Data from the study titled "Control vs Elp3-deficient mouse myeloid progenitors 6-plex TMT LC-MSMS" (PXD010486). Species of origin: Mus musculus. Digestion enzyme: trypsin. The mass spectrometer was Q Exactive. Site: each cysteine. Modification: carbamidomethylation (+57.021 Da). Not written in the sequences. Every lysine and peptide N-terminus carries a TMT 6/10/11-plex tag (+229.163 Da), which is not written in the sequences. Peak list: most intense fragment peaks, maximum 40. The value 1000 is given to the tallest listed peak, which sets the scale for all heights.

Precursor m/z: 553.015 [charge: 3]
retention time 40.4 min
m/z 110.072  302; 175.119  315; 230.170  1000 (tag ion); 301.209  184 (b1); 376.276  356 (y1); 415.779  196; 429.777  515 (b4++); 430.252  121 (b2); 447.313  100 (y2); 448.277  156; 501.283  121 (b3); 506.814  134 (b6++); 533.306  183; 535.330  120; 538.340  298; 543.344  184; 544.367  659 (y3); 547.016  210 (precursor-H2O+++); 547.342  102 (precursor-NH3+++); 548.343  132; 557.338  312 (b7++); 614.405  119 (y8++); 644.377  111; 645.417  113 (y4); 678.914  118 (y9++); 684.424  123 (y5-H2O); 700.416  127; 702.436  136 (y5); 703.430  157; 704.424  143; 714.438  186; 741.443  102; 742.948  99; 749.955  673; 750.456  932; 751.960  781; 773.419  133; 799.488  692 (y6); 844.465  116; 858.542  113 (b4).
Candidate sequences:
- AEAKPGTPAK | confident, 99%
Molecular formula: C66[13C]12H132N15[15N]3O20
Theoretical neutral mass: 1656.0179 Da
Share of listed intensity explained: 49%
Bond coverage: 9 of 9
From protein: Nucleolar and coiled-body phosphoprotein 1 (Nolc1, E9Q5C9)
Position in protein: 206-215
Taxon: Mus musculus
Precursor neutral mass: 1656.023 Da
Stretches of unproven order: none